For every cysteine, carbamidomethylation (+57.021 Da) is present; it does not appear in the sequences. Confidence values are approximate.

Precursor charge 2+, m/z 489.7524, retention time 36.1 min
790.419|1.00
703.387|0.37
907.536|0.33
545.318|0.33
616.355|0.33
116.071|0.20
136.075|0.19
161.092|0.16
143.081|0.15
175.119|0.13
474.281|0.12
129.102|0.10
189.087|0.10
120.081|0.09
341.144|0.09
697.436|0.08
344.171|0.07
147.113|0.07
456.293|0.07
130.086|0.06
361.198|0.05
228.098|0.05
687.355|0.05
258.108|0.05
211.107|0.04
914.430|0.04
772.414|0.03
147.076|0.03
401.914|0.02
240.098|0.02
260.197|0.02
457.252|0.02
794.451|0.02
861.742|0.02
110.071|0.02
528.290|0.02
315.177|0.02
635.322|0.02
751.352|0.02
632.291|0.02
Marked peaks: int AA = 143.08; a2 = 161.09; y1 = 175.12; b2 = 189.09; b3-H2O = 258.11; y2-NH3 = 344.17; y2 = 361.20; y3-NH3 = 457.25; y3 = 474.28; y4-NH3 = 528.29; y4 = 545.32; y5 = 616.36; y6 = 703.39; y7-H2O = 772.41; y7 = 790.42
Sequences that fit:
- STSSAALWR | secure
Chemical formula: C42H67N13O14
Calculated monoisotopic mass: 977.4930 Da
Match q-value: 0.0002
Order not shown by the fragments: S1-T2

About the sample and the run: Source organism: Schistosoma mansoni. For digestion, trypsin was used. Instrument | Q Exactive HF.